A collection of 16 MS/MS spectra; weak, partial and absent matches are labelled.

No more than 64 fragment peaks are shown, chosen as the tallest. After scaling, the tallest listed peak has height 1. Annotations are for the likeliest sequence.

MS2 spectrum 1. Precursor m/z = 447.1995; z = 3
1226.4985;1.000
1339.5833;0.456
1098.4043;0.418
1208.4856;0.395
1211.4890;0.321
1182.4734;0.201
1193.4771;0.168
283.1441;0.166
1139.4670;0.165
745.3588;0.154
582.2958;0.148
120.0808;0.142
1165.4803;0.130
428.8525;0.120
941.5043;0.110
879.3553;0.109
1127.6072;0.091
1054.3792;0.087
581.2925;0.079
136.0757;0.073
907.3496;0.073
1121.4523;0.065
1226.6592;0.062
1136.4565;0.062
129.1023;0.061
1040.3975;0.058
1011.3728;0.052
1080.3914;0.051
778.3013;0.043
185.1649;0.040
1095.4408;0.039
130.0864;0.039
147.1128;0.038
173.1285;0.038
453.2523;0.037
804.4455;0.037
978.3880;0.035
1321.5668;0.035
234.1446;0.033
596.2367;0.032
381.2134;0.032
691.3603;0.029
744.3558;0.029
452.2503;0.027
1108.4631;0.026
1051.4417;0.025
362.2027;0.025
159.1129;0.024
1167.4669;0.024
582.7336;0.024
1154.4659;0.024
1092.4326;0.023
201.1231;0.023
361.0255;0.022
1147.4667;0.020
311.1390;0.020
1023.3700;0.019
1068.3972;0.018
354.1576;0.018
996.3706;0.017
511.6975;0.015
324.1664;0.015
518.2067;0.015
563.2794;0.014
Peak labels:
mz,ion
147.1128,y_1
362.2027,y_4
1040.3975,y_9
1139.4670,y_10
1226.4985,y_11
201.1231,b_2
907.3496,b_7
978.3880,b_8
1136.4565,b_10
1193.4771,b_11
129.1023,y_1-H2O
130.0864,y_1-NH3
1023.3700,y_9-NH3
511.6975,y_9-H2O²⁺
1121.4523,y_10-H2O
1208.4856,y_11-H2O
173.1285,a_2
879.3553,a_7
1108.4631,a_10
1165.4803,a_11
1339.5833,p
136.0757,immonium Y
Putative peptide: ISVYYNEATGGK plus a calcium ion in place of two protons (+37.947 Da), site not determined [90%]

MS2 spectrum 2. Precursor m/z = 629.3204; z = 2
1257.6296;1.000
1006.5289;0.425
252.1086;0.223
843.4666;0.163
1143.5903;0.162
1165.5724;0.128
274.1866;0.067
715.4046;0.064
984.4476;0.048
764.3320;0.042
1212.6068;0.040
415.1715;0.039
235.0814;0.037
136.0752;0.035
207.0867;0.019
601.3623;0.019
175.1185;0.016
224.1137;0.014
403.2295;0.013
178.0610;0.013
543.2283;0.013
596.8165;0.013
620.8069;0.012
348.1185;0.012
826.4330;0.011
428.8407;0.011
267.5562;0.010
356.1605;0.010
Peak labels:
mz,ion
175.1185,y_1
274.1866,y_2
403.2295,y_3
601.3623,y_5
715.4046,y_6
843.4666,y_7
1006.5289,y_8
1143.5903,y_9
252.1086,b_2
415.1715,b_3
543.2283,b_4
984.4476,b_8
826.4330,y_7-NH3
224.1137,a_2
620.8069,p-NH3²⁺
1257.6296,p
136.0752,immonium Y
Putative peptide: (cam)-GHYQNVVEVR [50%]; else GH(cam)YQNVVEVR [35%]

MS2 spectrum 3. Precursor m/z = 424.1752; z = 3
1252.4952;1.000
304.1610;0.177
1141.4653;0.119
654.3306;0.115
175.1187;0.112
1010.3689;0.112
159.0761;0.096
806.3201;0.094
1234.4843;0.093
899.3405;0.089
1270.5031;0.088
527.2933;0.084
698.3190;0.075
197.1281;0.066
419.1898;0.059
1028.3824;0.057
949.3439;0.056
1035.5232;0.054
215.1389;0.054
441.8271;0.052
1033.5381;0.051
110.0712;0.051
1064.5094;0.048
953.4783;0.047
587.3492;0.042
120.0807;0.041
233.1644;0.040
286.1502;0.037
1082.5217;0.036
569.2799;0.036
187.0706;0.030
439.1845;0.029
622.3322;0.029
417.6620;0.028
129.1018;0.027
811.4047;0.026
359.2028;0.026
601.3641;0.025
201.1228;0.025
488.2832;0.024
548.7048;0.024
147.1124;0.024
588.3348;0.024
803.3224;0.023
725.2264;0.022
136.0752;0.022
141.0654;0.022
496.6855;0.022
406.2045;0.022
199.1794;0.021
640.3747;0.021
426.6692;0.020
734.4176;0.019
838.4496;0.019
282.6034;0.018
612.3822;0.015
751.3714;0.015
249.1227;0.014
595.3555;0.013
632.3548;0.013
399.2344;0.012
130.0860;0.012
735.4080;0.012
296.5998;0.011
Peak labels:
mz,ion
175.1187,y_1
304.1610,y_2
419.1898,y_3
899.3405,y_7
1028.3824,y_8
1141.4653,y_9
286.1502,y_2-H2O
1010.3689,y_8-H2O
949.3439,b_8-H2O
215.1389,a_2
1270.5031,p
Putative peptide: ELEAELEDER + a calcium ion in place of two protons (+37.947 Da) (site open) [90%]

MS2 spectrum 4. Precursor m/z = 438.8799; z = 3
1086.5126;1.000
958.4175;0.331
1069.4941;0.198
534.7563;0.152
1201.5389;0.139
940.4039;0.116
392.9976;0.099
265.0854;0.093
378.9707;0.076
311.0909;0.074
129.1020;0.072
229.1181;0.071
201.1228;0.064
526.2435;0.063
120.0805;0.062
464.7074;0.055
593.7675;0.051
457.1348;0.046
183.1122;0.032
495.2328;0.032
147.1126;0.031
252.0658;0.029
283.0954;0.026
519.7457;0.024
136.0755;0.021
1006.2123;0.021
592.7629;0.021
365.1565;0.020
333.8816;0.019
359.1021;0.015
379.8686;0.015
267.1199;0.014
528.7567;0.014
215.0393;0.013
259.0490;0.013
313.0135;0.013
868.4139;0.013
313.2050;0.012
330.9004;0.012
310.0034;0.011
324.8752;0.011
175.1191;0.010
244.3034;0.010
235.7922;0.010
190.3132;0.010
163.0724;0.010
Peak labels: -
Putative peptide: unknown

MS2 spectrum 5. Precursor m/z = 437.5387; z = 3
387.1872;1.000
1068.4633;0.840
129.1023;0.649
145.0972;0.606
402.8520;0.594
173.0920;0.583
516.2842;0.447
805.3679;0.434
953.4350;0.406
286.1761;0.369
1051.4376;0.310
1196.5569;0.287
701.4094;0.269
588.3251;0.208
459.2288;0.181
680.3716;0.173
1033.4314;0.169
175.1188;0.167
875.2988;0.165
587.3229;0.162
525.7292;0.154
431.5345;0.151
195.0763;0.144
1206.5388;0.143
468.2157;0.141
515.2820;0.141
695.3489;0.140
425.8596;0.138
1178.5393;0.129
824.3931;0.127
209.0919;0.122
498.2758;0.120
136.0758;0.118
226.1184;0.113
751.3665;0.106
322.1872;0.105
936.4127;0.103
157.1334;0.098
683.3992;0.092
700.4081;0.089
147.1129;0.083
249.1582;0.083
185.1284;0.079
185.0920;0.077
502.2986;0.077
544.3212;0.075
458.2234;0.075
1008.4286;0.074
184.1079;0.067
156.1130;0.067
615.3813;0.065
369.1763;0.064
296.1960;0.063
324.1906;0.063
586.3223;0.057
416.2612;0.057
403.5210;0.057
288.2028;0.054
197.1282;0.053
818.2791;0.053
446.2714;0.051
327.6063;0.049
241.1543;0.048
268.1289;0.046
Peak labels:
mz,ion
175.1188,y_1
288.2028,y_2
416.2612,y_3
544.3212,y_4
824.3931,y_6
953.4350,y_7
1068.4633,y_8
1196.5569,y_9
327.6063,b_5²⁺
936.4127,y_7-NH3
468.2157,y_7-H2O²⁺
1051.4376,y_8-NH3
525.7292,y_8-H2O²⁺
1178.5393,y_9-H2O
226.1184,b_2-NH3
431.5345,p-H2O³⁺
Putative peptide: NKDEEIQQLR + a calcium ion in place of two protons (+37.947 Da) (site open) [90%]

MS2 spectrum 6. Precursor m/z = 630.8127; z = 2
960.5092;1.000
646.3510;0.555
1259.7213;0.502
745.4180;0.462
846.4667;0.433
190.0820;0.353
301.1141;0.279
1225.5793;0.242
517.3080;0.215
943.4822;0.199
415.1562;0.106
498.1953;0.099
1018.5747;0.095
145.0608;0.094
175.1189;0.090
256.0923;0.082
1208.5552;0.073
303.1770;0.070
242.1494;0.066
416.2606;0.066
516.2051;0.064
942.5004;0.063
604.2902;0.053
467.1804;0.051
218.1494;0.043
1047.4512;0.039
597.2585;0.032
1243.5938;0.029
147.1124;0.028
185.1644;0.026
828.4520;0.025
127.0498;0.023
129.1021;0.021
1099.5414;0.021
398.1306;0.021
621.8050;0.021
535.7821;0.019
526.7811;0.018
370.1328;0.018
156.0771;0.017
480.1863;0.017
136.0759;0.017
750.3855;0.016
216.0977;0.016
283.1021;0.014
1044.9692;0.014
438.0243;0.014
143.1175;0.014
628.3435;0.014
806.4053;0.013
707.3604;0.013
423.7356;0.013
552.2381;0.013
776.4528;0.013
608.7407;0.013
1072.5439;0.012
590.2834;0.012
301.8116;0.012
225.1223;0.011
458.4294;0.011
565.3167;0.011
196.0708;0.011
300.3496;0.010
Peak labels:
mz,ion
175.1189,y_1
303.1770,y_2
416.2606,y_3
517.3080,y_4
646.3510,y_5
745.4180,y_6
846.4667,y_7
423.7356,y_7²⁺
960.5092,y_8
301.1141,b_2
415.1562,b_3
516.2051,b_4
628.3435,y_5-H2O
828.4520,y_7-H2O
942.5004,y_8-H2O
943.4822,y_8-NH3
535.7821,y_9-H2O²⁺
283.1021,b_2-H2O
398.1306,b_3-NH3
498.1953,b_4-H2O
597.2585,b_5-H2O
145.0608,a_1
621.8050,p-H2O²⁺
216.0977,internal NT
242.1494,internal LQ
Putative peptide: (cam)-DQNTVETLQR [45%]; else D(cam)QNTVETLQR [25%]; else anything else [30%]

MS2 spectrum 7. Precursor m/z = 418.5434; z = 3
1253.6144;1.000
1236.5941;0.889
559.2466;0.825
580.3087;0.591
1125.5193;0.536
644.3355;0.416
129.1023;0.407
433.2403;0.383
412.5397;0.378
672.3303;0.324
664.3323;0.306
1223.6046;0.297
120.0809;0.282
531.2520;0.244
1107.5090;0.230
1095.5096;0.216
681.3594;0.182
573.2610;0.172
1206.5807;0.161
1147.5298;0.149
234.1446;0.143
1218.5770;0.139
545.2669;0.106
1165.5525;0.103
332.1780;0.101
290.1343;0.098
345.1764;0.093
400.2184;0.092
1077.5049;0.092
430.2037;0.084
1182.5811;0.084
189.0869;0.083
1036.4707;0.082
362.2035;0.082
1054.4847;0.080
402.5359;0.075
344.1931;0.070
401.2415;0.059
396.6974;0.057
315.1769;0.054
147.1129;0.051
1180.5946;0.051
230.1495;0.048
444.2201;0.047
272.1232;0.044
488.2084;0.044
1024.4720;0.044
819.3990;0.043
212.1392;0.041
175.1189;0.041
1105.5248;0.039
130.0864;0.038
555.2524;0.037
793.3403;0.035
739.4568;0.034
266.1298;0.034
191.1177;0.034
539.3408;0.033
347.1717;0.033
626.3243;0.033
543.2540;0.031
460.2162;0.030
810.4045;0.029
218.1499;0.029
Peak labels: -
Putative peptide: unassigned

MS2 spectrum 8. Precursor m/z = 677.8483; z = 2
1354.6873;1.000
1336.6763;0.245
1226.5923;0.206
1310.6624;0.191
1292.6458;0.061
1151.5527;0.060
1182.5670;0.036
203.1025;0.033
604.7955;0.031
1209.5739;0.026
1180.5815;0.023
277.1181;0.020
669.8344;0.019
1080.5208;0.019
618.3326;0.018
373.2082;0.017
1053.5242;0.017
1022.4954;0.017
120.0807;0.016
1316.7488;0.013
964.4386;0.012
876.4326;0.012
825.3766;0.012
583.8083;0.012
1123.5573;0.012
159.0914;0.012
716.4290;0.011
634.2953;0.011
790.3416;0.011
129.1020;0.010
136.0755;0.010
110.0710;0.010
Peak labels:
mz,ion
716.4290,y_6
1053.5242,y_9
583.8083,y_10²⁺
373.2082,b_4
1080.5208,b_10
129.1020,y_1-H2O
1354.6873,p
Putative peptide: TSIAIDTIINQK with a calcium ion in place of two protons (+37.947 Da) (unlocalised) [40%]; else anything else [60%]

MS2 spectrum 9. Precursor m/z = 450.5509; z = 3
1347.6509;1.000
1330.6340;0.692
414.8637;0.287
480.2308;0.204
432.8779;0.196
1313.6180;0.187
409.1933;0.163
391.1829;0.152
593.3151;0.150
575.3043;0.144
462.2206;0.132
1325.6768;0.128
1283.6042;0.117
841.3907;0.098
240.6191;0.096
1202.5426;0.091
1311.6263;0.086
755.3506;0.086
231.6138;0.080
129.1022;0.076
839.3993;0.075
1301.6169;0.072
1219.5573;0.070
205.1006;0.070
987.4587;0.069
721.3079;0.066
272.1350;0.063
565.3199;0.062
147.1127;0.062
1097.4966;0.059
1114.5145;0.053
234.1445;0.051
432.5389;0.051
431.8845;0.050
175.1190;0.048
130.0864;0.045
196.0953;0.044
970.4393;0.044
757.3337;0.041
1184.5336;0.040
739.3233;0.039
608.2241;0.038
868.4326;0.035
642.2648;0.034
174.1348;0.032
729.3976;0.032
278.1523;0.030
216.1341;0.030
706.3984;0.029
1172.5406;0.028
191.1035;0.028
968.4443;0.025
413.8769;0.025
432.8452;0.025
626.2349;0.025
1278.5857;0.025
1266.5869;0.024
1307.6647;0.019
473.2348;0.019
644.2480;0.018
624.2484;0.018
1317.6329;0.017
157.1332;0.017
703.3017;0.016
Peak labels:
mz,ion
147.1127,y_1
234.1445,y_2
644.2480,y_5
757.3337,y_6
272.1350,b_2
409.1933,b_3
205.1006,b_3²⁺
480.2308,b_4
240.6191,b_4²⁺
593.3151,b_5
706.3984,b_6
129.1022,y_1-H2O
130.0864,y_1-NH3
216.1341,y_2-H2O
473.2348,y_4-H2O
626.2349,y_5-H2O
739.3233,y_6-H2O
391.1829,b_3-H2O
196.0953,b_3-H2O²⁺
462.2206,b_4-H2O
231.6138,b_4-H2O²⁺
575.3043,b_5-H2O
841.3907,b_7-H2O
970.4393,b_8-H2O
565.3199,a_5
Putative peptide: RDHALLEEQSK with an aluminium ion in place of three protons (+23.958 Da); the site is not settled [90%]

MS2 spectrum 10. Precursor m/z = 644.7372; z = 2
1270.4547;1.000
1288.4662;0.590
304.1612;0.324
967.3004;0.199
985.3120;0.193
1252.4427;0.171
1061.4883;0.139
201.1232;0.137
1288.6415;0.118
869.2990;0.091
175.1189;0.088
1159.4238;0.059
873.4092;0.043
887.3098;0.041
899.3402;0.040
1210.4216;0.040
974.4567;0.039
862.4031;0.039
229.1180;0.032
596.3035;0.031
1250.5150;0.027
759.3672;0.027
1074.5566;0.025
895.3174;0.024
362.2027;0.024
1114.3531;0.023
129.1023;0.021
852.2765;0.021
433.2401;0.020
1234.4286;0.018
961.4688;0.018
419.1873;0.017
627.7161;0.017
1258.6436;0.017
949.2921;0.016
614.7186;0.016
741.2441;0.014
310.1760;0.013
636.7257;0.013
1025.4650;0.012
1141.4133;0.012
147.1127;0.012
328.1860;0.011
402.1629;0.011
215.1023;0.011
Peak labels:
mz,ion
175.1189,y_1
304.1612,y_2
419.1873,y_3
899.3402,y_7
1159.4238,y_9
741.2441,b_6
985.3120,b_8
1114.3531,b_9
402.1629,y_3-NH3
1141.4133,y_9-H2O
852.2765,b_7-H2O
967.3004,b_8-H2O
1288.4662,p
Putative peptide: EMEAELEDER with a calcium ion in place of two protons (+37.947 Da) (unlocalised) [90%]

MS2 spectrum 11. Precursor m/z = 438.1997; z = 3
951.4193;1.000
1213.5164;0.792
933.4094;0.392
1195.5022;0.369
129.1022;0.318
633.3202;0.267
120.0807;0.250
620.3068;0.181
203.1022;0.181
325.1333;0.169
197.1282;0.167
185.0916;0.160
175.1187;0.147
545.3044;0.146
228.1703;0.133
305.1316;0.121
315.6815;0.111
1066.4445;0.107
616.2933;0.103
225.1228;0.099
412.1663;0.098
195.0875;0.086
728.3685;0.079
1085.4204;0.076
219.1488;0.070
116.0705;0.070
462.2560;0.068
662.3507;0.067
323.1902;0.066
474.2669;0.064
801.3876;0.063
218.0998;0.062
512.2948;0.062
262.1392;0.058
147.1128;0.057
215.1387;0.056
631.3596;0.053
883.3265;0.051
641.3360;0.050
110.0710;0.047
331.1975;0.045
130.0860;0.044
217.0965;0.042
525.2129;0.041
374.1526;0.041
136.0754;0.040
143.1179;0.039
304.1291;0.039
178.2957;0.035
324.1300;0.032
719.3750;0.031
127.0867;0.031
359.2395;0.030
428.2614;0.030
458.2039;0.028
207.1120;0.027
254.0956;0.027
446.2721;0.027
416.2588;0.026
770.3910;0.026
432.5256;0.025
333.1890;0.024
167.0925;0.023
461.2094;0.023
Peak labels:
mz,ion
147.1128,y_1
331.1975,y_3
951.4193,y_8
1066.4445,y_9
1213.5164,y_10
129.1022,y_1-H2O
130.0860,y_1-NH3
933.4094,y_8-H2O
525.2129,y_9-NH3²⁺
1195.5022,y_10-H2O
219.1488,a_2
432.5256,p-NH3³⁺
185.0916,internal PS
120.0807,immonium F
Putative peptide: VFDPQNDKPSK, carrying a calcium ion in place of two protons (+37.947 Da) at an undetermined site [90%]

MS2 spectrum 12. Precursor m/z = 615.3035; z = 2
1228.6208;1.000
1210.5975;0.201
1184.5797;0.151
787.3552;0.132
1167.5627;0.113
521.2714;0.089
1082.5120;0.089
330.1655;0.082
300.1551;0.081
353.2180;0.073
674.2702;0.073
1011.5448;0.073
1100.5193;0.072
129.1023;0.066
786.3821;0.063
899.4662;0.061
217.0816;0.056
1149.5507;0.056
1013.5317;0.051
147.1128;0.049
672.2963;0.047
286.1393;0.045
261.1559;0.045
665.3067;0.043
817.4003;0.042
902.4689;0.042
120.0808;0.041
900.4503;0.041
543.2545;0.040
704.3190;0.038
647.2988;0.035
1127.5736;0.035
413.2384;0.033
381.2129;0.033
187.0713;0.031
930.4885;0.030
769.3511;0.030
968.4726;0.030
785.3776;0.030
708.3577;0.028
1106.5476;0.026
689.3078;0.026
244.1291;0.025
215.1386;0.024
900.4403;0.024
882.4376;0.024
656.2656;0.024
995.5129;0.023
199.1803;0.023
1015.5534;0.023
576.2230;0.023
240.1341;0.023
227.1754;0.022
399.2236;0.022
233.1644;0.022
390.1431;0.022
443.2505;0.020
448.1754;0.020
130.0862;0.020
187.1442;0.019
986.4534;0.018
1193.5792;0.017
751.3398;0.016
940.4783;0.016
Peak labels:
mz,ion
147.1128,y_1
261.1559,y_2
521.2714,y_4
674.2702,y_5
787.3552,y_6
900.4403,y_7
1013.5317,y_8
217.0816,b_2
330.1655,b_3
443.2505,b_4
129.1023,y_1-H2O
130.0862,y_1-NH3
244.1291,y_2-NH3
656.2656,y_5-H2O
769.3511,y_6-H2O
882.4376,y_7-H2O
995.5129,y_8-H2O
Putative peptide: TDLLLEPYNK + an aluminium ion in place of three protons (+23.958 Da) (site open) [90%]

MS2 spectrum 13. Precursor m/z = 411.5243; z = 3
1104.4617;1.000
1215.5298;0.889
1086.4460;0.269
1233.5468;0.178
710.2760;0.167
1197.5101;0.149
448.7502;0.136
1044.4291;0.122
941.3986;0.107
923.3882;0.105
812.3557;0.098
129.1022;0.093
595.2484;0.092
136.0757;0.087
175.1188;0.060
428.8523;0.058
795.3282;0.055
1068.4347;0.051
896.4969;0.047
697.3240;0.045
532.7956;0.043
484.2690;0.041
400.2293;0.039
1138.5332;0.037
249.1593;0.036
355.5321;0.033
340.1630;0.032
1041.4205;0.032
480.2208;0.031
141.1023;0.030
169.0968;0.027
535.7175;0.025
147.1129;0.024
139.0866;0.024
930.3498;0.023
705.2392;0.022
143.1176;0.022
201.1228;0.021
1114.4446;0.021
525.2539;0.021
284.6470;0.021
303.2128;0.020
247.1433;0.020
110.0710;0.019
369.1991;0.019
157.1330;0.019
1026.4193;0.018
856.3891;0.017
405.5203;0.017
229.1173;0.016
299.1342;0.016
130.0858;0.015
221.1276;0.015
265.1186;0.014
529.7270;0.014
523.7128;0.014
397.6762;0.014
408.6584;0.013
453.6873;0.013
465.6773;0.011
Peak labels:
mz,ion
175.1188,y_1
303.2128,y_2
697.3240,y_5
812.3557,y_6
941.3986,y_7
1104.4617,y_8
408.6584,b_6²⁺
930.3498,b_7
465.6773,b_7²⁺
529.7270,b_8²⁺
400.2293,y_3-NH3
340.1630,y_5-H2O²⁺
795.3282,y_6-NH3
397.6762,y_6-H2O²⁺
923.3882,y_7-H2O
1086.4460,y_8-H2O
1041.4205,b_8-NH3
405.5203,p-H2O³⁺
136.0757,immonium Y
Putative peptide: KYEDEINKR, carrying a calcium ion in place of two protons (+37.947 Da) at an undetermined site [90%]

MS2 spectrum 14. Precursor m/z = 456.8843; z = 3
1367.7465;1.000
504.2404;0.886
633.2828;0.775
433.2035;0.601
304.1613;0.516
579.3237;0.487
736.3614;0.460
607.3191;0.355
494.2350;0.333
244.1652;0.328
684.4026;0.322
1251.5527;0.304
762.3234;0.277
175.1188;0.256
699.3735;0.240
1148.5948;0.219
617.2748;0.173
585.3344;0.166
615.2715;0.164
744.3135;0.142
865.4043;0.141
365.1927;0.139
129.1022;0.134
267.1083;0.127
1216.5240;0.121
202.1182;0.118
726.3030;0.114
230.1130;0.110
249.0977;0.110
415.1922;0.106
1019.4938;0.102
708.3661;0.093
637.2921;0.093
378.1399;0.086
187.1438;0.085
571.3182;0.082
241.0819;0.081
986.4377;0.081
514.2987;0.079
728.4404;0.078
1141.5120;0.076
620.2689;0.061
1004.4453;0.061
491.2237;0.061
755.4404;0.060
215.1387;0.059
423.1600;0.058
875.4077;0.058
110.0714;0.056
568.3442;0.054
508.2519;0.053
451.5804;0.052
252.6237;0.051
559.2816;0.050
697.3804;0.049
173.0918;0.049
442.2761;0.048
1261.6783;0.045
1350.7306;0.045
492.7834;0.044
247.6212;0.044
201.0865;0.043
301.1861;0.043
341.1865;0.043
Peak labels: -
Putative peptide: not identified

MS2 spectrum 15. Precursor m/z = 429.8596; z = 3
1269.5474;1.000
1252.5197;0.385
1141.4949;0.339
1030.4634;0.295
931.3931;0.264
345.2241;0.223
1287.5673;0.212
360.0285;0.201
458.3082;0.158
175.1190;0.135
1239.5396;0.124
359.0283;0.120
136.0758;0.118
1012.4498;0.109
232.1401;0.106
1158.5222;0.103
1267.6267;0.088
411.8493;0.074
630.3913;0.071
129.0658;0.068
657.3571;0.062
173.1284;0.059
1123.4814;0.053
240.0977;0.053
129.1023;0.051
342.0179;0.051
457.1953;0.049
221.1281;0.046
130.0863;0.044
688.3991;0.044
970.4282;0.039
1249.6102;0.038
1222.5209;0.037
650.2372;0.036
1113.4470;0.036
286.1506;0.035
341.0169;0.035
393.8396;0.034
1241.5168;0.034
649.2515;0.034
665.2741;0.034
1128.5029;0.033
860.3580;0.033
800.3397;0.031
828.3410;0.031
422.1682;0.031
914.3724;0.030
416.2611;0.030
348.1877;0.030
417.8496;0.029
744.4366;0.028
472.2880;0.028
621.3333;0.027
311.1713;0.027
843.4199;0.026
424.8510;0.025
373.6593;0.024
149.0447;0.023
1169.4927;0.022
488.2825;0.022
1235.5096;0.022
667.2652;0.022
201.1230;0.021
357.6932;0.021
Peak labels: -
Putative peptide: no peptide assigned

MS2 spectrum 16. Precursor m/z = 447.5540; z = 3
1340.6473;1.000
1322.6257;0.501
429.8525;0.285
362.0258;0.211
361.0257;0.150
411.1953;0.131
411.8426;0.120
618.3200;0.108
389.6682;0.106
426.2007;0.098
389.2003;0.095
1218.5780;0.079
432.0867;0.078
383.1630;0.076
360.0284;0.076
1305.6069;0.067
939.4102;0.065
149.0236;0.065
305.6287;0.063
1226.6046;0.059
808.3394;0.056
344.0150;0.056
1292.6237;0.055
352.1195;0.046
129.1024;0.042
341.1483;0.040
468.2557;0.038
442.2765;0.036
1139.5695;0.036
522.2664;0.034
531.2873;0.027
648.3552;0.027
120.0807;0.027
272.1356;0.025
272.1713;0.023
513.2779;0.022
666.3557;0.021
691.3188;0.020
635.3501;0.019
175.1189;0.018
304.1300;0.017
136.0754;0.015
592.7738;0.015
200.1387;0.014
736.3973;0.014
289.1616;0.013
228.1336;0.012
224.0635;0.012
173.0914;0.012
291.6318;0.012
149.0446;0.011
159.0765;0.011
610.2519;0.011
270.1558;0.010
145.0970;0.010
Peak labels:
mz,ion
175.1189,y_1
289.1616,y_2
531.2873,y_4
618.3200,y_5
1139.5695,y_9
1226.6046,y_10
610.2519,b_5
305.6287,b_5²⁺
939.4102,b_8
272.1356,y_2-NH3
513.2779,y_4-H2O
1340.6473,p
Putative peptide: NSKIEISELNR + a calcium ion in place of two protons (+37.947 Da) (site open) [40%]; else anything else [60%]

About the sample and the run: Sample: Homo sapiens. Proteins were digested with trypsin. The instrument was Orbitrap Fusion Lumos. The peak lists were processed by MaxQuant, which moves fragments of known charge to their 1+ m/z.